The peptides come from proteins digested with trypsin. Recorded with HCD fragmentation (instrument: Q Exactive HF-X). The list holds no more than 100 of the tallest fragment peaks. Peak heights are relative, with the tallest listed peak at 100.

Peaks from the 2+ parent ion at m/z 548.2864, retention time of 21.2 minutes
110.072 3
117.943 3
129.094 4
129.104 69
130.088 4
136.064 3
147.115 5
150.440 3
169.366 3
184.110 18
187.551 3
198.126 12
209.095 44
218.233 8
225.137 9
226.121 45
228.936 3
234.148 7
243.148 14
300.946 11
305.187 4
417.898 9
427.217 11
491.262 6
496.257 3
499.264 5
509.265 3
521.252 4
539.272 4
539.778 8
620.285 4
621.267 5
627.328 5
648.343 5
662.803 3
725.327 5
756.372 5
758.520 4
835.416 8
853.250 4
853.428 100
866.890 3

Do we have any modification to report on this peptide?
No.

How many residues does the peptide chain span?
Its length is 10 residues.

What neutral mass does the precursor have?
1094.558 Da, from (m/z − 1.00728) × 2.

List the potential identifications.
NKPEQGHASK, 99%

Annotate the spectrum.
ion	m/z
y1	147.115
y2	234.148
y3	305.187
y5	499.264
y6	627.328
y7	756.372
y8	853.428
y8^2	427.217
y9^2	491.262
b2	243.148
y1-H2O	129.104
y1-NH3	130.088
y8-H2O	835.416
b2-H2O	225.137
b2-NH3	226.121
precursor-NH3^2	539.778
internal PEQGHA	620.285
H immonium	110.072

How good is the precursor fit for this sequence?
+10.4 ppm, based on a calculated m/z of 548.2807.

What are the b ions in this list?
b2.

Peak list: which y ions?
y1, y2, y3, y5, y6, y7, y8 and y9.